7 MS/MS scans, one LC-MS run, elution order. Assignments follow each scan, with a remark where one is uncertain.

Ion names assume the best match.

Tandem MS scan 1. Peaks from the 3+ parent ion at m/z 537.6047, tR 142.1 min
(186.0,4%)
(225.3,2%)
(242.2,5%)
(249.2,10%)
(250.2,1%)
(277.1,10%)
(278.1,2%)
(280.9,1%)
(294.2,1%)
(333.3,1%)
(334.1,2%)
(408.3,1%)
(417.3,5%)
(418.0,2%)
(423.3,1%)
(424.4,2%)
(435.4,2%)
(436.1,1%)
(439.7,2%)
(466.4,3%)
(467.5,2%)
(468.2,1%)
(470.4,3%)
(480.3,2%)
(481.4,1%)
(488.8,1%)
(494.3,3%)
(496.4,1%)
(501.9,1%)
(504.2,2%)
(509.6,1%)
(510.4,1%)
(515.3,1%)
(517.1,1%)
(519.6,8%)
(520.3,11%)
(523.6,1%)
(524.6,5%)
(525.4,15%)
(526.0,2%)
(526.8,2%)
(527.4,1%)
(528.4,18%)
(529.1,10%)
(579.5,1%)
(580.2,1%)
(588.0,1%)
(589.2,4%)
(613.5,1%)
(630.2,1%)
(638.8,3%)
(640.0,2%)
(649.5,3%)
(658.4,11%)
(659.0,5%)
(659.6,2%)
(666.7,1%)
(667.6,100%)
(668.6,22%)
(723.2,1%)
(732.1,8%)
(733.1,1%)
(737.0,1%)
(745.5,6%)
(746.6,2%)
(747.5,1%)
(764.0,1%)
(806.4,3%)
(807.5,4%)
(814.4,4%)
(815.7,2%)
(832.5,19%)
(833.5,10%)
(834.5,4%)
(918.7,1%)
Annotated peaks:
470.4,y4
638.8,y11 2+
667.6,y12 2+ +G
732.1,y13 2+ +E
277.1,b2 +FE
334.1,b3 +G
249.2,a2
658.4,b6-H2O or y12-H2O 2+
Peptide candidates:
* FEGTQLTSYLHGTR via the M+1 peak (0.99)

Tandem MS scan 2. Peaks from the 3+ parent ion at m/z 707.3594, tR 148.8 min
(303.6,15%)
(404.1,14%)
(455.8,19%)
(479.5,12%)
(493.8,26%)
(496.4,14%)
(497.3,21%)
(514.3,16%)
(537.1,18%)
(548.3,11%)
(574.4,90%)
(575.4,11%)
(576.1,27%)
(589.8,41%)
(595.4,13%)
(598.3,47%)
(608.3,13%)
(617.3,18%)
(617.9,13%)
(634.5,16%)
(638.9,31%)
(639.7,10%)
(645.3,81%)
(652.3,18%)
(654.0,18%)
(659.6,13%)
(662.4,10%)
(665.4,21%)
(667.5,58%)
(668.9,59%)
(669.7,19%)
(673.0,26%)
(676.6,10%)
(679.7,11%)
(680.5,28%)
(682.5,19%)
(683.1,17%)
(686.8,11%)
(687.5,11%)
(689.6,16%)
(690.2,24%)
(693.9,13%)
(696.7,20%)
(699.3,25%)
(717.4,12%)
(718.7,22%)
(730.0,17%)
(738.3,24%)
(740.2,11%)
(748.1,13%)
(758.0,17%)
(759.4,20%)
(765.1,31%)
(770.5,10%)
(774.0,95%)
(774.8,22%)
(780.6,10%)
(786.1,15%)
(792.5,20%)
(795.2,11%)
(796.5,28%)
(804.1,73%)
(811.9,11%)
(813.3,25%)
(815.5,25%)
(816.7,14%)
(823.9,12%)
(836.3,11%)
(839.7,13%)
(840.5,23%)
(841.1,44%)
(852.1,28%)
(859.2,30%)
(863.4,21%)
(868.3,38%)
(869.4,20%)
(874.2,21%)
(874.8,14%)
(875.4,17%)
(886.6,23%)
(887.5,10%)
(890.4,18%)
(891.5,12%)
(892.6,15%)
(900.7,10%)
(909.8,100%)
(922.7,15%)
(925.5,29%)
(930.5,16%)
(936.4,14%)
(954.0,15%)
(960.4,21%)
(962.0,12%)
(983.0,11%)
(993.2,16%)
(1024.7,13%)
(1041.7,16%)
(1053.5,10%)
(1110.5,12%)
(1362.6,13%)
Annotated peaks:
404.1,y4
574.4,y6 +GI
645.3,y7 +A
815.5,y9 +GI
598.3,y13 2+
662.4,y15 2+ +GA
804.1,y18 2+ +GP(+15.99)P(+15.99)
868.3,y19 2+ +Q
514.3,b6
925.5,b11
548.3,b13 2+ +P(+15.99)G
1362.6,b16 +PLG
774.0,b18 2+ +IA
909.8,b21 2+ +GIT
497.3,b6-NH3
765.1,b18-H2O 2+
859.2,b20 2+ or y19-H2O 2+
575.4,y6 iso1
816.7,y9 iso1
Peptide candidates:
* GSP(+15.99)GAQGP(+15.99)P(+15.99)GAP(+15.99)GPLGIAGITGAR (0.70)

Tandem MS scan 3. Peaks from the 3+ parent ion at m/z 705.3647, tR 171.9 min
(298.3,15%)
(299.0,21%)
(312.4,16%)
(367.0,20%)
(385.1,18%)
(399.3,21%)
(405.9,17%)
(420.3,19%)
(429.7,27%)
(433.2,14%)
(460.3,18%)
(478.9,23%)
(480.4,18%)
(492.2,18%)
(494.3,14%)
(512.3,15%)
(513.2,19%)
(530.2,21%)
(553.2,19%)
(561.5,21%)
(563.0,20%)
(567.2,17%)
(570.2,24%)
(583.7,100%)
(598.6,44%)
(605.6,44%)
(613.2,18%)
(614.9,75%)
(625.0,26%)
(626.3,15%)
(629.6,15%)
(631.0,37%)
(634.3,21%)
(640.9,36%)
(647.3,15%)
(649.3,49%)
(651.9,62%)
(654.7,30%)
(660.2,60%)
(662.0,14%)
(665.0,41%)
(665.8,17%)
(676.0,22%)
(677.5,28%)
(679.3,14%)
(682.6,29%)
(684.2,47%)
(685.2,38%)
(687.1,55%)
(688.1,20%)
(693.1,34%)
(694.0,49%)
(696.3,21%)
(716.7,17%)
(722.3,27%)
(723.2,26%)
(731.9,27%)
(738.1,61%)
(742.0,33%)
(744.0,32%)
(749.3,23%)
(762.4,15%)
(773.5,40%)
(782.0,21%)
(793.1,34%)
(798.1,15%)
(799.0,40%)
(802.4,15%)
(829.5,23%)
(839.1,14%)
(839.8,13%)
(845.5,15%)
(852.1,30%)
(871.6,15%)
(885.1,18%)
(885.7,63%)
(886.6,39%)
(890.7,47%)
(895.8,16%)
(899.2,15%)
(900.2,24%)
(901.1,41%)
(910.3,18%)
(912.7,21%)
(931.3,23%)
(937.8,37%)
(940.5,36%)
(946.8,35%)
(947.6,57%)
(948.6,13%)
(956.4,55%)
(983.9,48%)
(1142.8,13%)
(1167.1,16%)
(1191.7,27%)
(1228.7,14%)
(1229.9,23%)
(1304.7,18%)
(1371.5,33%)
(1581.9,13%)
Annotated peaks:
480.4,y4
722.3,y6 +QN
885.7,y7 +Y
478.9,y8 2+ +A
583.7,y10 2+ +PL
634.3,y11 2+ +T
742.0,y13 2+ +TN
530.2,b5
947.6,b9
1228.7,b12 +PLA
614.9,b12 2+
696.3,b13 2+ +Y
899.2,b16 2+ +QNY
983.9,b18 2+ +VA
512.3,b5-H2O
613.2,b6-H2O
956.4,y8 or y17 2+
886.6,y7 iso1
Peptide candidates:
* TTIDVTTNTPLAYQNYVAK via the M+1 peak (0.99)

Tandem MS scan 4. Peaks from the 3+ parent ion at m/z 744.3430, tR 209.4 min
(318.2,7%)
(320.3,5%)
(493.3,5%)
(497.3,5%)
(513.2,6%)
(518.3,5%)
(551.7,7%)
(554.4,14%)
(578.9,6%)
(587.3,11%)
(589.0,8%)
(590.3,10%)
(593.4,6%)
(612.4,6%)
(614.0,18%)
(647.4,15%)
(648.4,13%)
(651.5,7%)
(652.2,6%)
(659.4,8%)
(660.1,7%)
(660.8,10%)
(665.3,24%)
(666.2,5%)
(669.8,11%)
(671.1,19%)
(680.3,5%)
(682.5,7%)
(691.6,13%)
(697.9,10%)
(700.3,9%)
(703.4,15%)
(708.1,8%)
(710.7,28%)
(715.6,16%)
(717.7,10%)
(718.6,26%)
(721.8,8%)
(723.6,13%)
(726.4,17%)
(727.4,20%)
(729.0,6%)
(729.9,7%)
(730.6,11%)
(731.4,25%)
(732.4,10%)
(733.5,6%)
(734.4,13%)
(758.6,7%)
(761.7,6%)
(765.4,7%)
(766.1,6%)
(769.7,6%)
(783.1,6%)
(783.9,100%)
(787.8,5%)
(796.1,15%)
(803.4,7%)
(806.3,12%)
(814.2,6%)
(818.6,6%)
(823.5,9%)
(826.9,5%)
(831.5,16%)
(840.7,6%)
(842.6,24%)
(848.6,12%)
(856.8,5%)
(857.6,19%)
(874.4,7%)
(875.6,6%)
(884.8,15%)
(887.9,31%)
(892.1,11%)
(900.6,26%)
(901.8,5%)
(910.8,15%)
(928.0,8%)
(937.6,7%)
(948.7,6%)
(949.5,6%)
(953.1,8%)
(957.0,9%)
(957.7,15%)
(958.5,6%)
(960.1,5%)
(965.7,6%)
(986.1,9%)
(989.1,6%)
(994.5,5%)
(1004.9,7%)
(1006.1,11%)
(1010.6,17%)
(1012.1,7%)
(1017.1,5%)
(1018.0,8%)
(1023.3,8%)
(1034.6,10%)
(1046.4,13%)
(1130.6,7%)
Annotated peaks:
587.3,y4
718.6,y5 +M
831.5,y6 +I
900.6,y15 2+
957.0,y16 2+ +L
318.2,b3 +GEM
518.3,b5 +LS
665.3,b6 +F
647.4,b6-H2O
691.6,b13-H2O 2+
700.3,b13 2+ or y5-H2O
666.2,b6 iso1
Peptide candidates:
* GEMLSFPFNSSTTIMYYNK via the M+1 peak (0.98)

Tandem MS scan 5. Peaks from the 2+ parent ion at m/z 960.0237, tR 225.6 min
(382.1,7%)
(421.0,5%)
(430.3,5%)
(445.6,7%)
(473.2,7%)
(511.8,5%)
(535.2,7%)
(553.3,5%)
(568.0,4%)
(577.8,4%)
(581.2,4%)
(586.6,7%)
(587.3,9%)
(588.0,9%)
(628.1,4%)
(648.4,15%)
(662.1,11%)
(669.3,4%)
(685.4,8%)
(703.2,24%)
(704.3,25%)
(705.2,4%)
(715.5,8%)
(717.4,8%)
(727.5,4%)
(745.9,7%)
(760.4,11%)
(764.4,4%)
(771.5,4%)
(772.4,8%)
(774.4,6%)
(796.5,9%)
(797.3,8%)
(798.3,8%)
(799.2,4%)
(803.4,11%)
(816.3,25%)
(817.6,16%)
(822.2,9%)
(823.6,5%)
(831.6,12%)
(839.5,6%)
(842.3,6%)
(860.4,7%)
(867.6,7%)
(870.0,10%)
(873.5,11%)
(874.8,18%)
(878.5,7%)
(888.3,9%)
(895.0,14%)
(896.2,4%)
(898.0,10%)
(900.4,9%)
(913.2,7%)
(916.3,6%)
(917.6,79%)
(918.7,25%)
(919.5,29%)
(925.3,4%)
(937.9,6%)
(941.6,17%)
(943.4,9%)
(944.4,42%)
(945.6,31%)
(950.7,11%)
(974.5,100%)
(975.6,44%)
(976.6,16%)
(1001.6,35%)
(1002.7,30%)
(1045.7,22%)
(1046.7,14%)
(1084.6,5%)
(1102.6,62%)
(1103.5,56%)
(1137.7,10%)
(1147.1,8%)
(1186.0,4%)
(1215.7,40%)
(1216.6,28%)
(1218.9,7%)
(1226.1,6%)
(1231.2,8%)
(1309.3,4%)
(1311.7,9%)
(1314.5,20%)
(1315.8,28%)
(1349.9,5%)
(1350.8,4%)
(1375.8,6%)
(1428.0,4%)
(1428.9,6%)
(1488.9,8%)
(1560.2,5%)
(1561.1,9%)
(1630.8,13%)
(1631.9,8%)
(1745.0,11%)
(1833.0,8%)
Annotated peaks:
430.3,y4
917.6,y9
974.5,y10 +G
1045.7,y11 +A
1102.6,y12 +G
1215.7,y13 +I
1428.0,y15 +LV
895.0,y18 2+ +FDV
703.2,b6
816.3,b7 +I
873.5,b8 +G
944.4,b9 +A
1001.6,b10 +G
1375.8,b14
1488.9,b15 +I
1630.8,b17 +AA
803.4,y8-NH3
900.4,y9-NH3
1084.6,y12-H2O
473.2,b4-H2O
685.4,b6-H2O
1137.7,b12-H2O
950.7,prec-H2O 2+
918.7,y9 iso1
945.6,b9 iso1
975.6,y10 iso1
1046.7,y11 iso1
1216.6,y13 iso1
1631.9,b17 iso1
Peptide candidates:
* EFDVLVIGAGPGGYIAAIR via the M+1 peak (0.99)

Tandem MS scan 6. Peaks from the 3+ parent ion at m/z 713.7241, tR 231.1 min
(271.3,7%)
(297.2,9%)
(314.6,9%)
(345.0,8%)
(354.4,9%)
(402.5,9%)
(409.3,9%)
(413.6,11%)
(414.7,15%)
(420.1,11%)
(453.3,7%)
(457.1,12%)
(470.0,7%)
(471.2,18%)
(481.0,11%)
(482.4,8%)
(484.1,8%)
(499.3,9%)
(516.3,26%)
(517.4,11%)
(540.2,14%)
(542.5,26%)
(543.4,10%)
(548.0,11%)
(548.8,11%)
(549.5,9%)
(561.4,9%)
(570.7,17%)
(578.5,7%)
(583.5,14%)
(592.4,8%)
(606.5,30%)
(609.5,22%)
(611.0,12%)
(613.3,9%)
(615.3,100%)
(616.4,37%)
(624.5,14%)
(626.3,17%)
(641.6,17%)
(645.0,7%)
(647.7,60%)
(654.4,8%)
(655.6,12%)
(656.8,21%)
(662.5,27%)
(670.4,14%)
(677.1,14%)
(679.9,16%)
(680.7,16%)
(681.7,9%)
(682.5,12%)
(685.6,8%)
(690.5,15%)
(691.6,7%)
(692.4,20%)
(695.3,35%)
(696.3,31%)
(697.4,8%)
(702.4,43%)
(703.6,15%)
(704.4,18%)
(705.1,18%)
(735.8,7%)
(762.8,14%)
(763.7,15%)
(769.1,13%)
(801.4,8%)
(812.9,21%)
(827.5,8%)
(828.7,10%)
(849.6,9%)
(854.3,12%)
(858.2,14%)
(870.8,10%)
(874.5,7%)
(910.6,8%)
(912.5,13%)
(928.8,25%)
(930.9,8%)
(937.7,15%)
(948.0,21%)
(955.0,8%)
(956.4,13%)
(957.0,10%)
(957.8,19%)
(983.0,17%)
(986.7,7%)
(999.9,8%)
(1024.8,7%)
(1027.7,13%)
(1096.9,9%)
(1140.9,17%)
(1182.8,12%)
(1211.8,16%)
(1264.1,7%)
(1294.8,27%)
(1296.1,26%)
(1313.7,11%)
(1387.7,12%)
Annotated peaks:
402.5,y3 +NIR
516.3,y4 +N
615.3,y5 +V
928.8,y8 +TLV
999.9,y9 +A
685.6,y13 2+
542.5,b5
641.6,b6 +V
1027.7,b10
1140.9,b11 +L
1211.8,b12 +A
606.5,b12 2+
812.9,b16 2+
271.3,y2-NH3
827.5,b8 or y7
517.4,y4 iso1
543.4,b5 iso1
616.4,y5 iso1
Peptide candidates:
* IIAEDVEGEALATLVVNNIR (0.99)

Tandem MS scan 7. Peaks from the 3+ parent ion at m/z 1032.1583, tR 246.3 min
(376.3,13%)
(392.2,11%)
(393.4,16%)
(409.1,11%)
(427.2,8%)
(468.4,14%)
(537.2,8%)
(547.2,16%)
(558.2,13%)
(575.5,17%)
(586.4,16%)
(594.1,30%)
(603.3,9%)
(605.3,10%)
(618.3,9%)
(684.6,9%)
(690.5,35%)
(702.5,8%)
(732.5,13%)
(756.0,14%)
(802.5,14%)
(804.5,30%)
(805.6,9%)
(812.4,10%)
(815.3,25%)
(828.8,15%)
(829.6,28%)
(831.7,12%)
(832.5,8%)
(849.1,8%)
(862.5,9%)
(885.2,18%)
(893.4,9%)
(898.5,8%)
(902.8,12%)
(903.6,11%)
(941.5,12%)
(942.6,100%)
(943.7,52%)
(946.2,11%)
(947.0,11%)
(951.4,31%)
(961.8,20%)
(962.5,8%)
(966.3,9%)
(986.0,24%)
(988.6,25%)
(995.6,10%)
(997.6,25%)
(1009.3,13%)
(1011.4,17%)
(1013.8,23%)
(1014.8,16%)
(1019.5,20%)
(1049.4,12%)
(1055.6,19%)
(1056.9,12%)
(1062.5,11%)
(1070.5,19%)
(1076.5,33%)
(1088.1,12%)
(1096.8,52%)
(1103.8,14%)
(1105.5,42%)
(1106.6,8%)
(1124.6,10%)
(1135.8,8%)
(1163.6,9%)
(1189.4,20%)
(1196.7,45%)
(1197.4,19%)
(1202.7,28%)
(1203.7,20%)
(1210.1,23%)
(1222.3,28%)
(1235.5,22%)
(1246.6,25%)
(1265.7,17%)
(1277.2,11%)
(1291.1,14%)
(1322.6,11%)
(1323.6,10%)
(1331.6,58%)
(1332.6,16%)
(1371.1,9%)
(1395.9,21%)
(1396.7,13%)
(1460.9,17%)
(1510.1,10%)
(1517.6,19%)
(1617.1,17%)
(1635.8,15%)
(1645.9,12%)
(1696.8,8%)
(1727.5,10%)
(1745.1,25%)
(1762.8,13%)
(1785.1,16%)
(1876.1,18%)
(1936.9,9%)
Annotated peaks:
547.2,y5
618.3,y6 +A
942.6,y9 +NPL
1055.6,y10 +I
1202.7,y11 +F
1096.8,y20 2+
1196.7,y22 2+ +EA
603.3,b5
702.5,b6 +V
1762.8,b16
1076.5,b19 2+ +EFI
1070.5,b10-H2O
831.7,y15 2+ or b7
1331.6,y12 or b24 2+
943.7,y9 iso1
1203.7,y11 iso1
Peptide candidates:
* LVQDFVEAEGTNEAMQEFINPLADIGDK via the M+1 peak (0.85)

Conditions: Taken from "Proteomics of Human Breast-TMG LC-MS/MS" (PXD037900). The sample: organism: Homo sapiens; material: decellularized breast tissue extracellular matrix; method: nanoLC-MS/MS, LTQ-Orbitrap Elite. Digestion enzyme: trypsin. Ion dissociation was performed by CID. Fragment tolerance: 0.5 m/z.